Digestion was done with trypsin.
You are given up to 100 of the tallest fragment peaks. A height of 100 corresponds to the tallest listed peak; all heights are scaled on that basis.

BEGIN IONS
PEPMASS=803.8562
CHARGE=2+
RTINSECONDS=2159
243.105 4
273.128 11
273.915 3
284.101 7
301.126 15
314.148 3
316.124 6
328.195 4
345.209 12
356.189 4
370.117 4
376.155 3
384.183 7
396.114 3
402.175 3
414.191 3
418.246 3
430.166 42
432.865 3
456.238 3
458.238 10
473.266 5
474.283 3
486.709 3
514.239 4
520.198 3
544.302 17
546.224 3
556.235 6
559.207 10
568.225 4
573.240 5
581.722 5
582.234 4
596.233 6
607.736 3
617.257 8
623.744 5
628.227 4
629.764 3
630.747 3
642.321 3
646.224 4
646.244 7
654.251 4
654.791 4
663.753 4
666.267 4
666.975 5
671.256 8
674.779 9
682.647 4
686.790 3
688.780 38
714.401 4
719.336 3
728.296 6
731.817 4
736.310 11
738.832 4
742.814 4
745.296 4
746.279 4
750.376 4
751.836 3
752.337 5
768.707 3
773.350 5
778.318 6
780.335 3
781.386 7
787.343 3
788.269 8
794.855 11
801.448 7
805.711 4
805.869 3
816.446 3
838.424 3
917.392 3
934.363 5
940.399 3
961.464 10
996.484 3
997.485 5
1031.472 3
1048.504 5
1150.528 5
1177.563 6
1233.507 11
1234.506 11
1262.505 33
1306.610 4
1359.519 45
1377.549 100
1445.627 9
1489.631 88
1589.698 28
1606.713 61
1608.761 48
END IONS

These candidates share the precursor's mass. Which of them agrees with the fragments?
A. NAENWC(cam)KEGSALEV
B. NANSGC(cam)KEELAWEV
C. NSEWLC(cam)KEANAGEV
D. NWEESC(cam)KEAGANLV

D, namely NWEESC(cam)KEAGANLV. Matches (b and y ions) = 1 for A, 1 for B, 1 for C and 17 for D.

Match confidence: high
Fragment ions:
y(3)	345.209
y(5)	473.266
y(6)	544.302
y(8)	801.448
y(9)	961.464
y(10)	1048.504
y(11)	1177.563
y(12)	1306.610
b(2)	301.126
b(3)	430.166
b(4)	559.207
b(5)	646.244
b(7)	934.363
b(10)(2+)	596.233
b(11)	1262.505
b(12)(2+)	688.780
b(13)	1489.631
y(5)-17	456.238
y(10)-17	1031.472
b(2)-17	284.101
b(5)-18	628.227
b(6)-18	788.269
b(12)-17	1359.519
b(13)-18(2+)	736.310
a(2)	273.128
a(3)	402.175
a(11)	1234.506
precursor-18(2+)	794.855
GAN internal	243.105
WE internal	316.124
GANL internal	356.189